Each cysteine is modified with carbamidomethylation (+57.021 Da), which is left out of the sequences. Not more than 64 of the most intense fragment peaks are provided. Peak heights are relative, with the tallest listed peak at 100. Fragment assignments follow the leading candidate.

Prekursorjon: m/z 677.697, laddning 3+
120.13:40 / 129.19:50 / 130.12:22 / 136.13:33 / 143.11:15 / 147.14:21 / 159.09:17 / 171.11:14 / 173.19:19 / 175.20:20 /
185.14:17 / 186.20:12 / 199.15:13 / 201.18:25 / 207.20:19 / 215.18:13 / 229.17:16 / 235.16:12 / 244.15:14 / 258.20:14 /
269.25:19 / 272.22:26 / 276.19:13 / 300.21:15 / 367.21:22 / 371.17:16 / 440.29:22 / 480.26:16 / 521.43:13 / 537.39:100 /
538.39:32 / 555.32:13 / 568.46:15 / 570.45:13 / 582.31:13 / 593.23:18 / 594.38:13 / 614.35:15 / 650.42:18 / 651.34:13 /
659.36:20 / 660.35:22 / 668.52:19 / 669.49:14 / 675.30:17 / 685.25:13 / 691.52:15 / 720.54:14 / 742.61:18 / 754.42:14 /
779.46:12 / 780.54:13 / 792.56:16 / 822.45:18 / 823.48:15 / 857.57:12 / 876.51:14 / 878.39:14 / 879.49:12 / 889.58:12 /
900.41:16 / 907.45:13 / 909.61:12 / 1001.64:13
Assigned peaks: 175.20 is y1 +R, 272.22 is y2 +P, 440.29 is y4 +PA, 537.39 is y5 +P, 269.25 is y5^2, 878.39 is y8 +NNI, 367.21 is b3 +DNH, 480.26 is b4 +L, 568.46 is b10-H2O^2, 650.42 is y6 or b6, 691.52 is b12^2 or y12^2, 120.13 is imm F, 538.39 is y5 M+1
Proposed peptide: DNHLLGKFDLNNIPPAPR
Confidence: 99%
Formula: C91H143N27O26
Calculated mass: 2030.0698 Da
Share of listed intensity explained: 30%
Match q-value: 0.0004
Protein: Uncharacterized protein (A0A913YB00)
Species: Exaiptasia diaphana
Observed mass: 2030.069 Da
Residues whose order the peaks leave open: D1-H3, L5-L10, N11-I13, P15-A16

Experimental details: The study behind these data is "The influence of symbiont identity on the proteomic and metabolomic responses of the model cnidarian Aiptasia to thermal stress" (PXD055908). The analysed material came from Exaiptasia diaphana. Conditions of this sample: material: host tissue fraction (symbionts removed). The peptides result from digestion with trypsin. Acquired on Orbitrap Fusion Lumos with HCD. The fragment scans are low resolution (about ±0.5 m/z).